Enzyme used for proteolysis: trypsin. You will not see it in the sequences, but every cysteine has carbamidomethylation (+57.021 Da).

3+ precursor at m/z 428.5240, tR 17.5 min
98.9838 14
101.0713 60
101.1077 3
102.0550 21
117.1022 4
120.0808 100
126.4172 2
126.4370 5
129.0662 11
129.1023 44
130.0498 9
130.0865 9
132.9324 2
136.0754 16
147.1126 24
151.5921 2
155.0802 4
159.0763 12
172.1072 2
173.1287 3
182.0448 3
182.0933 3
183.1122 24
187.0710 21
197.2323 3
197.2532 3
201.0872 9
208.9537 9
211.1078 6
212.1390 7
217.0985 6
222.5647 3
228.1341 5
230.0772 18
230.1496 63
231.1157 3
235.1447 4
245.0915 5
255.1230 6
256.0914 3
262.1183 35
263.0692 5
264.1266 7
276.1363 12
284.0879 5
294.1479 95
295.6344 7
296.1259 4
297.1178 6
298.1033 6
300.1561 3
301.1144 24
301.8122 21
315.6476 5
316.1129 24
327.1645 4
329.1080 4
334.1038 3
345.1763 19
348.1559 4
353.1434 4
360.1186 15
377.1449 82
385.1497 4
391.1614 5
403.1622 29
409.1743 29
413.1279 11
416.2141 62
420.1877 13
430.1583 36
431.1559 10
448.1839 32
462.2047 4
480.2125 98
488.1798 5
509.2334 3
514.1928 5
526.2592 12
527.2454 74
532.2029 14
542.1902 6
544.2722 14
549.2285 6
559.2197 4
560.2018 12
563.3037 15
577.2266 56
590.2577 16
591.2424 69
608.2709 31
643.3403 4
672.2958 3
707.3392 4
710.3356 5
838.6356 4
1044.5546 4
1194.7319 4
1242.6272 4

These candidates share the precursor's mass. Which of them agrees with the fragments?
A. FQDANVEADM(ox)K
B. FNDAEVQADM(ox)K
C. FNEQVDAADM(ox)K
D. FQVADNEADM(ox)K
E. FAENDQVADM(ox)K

Which one? B, FNDAEVQADM(ox)K. Matched b and y ions stand at 7 for A, 10 for B, 6 for C, 5 for D and 8 for E.

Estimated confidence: confident
Labelled peaks: 147.1126: y_1, 294.1479: y_2, 409.1743: y_3, 480.2125: y_4, 608.2709: y_5, 707.3392: y_6, 262.1183: b_2, 377.1449: b_3, 448.1839: b_4, 577.2266: b_5, 129.1023: y_1-18, 130.0865: y_1-17, 230.1496: y_2-64, 276.1363: y_2-18, 345.1763: y_3-64, 391.1614: y_3-18, 416.2141: y_4-64, 462.2047: y_4-18, 544.2722: y_5-64, 590.2577: y_5-18, 591.2424: y_5-17, 295.6344: y_5-18(2+), 296.1259: y_5-17(2+), 643.3403: y_6-64, 245.0915: b_2-17, 360.1186: b_3-17, 431.1559: b_4-17, 559.2197: b_5-18, 560.2018: b_5-17, 420.1877: a_4, 549.2285: a_5, 159.0763: internal DA-28, 187.0710: internal DA, 201.0872: internal AE, 228.1341: internal VQ, 230.0772: internal ND, 263.0692: internal DM(ox), 298.1033: internal DAE-18, 300.1561: internal AEV, 301.1144: internal NDA, 316.1129: internal DAE, 334.1038: internal ADM(ox), 430.1583: internal NDAE, 101.0713: immonium Q, 101.1077: immonium K, 102.0550: immonium E, 120.0808: immonium F